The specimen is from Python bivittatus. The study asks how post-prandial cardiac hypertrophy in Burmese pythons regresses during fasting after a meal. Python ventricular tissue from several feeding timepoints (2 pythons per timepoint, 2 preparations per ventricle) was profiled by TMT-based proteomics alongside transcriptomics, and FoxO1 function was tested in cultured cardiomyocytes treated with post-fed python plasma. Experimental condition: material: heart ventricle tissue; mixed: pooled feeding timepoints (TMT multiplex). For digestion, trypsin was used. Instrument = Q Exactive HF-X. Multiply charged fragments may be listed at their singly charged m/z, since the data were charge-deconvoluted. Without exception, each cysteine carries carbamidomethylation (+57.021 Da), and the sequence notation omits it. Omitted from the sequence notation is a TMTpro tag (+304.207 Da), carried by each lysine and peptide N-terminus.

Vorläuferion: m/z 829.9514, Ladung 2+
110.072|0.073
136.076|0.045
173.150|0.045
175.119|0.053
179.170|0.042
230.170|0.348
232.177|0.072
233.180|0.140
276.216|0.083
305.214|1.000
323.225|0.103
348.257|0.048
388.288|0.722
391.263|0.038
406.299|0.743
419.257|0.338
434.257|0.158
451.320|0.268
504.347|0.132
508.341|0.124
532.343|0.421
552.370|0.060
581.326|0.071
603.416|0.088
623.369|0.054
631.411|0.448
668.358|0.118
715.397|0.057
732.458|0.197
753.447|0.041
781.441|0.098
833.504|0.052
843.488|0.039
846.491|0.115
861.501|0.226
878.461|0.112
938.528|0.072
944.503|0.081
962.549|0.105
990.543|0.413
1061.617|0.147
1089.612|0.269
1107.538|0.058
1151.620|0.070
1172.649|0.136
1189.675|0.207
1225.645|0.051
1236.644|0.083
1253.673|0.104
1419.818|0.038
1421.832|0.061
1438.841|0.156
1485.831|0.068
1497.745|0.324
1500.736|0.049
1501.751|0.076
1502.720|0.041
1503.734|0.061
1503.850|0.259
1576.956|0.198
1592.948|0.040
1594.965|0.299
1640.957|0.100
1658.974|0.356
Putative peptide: EFSIYM(diox)TK (confidence 40%); else anything else (confidence 60%)
Neutral mass: 1657.888 Da
Peak annotations: {"451.320": "y1", "552.370": "y2", "715.397": "y3", "878.461": "y4", "1225.645": "y7", "434.257": "b1", "581.326": "b2", "668.358": "b3", "781.441": "b4", "944.503": "b5", "1107.538": "b6", "753.447": "a4", "136.076": "Imm-Y", "305.214": "cleaved tag"}